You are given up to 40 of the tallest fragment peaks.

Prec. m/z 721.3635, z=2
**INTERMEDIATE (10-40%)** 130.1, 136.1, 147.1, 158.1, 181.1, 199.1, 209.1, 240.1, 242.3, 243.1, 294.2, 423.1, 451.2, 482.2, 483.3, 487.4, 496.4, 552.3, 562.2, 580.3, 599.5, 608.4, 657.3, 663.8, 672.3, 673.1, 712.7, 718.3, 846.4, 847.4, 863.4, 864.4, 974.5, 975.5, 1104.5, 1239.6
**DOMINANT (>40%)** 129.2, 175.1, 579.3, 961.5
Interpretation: [Gln->pyro-Glu]-QPLEQQRPSGYR (confidence 99%)
Elemental formula: C62H96N20O20 | Mass error: +1.0 ppm | Intensity explained: 55% | Bonds covered: 5 of 11 | Protein match: Immunoglobulin superfamily member 1 (Igsf1, Q7TQA1)
Labelled peaks: immonium Y = 136.1; y1-NH3 = 158.1; y1 = 175.1; a2 = 181.1; b2 = 209.1; a3 = 294.2; b4 = 451.2; y4 = 482.2; y8-H2O(2+) = 487.4; y8(2+) = 496.4; b5-NH3 = 562.2; y5 or b5 = 579.3; y10-H2O(2+) = 608.4; y6-NH3 = 718.3; b7-NH3 or y7-NH3 = 846.4; y7 or b7 = 863.4; y8-NH3 = 974.5; y8-NH3 M+1 = 975.5; b10 = 1104.5; a11 = 1239.6

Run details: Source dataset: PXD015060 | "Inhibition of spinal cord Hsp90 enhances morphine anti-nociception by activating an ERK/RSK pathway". The material is from Mus musculus. Conditions of this sample: material: spinal cord lysate; extract: SDS-PAGE gel slice, in-gel trypsin digest. Measurements were performed with Orbitrap Fusion Lumos as the instrument. Fragment tolerance: 0.5 m/z.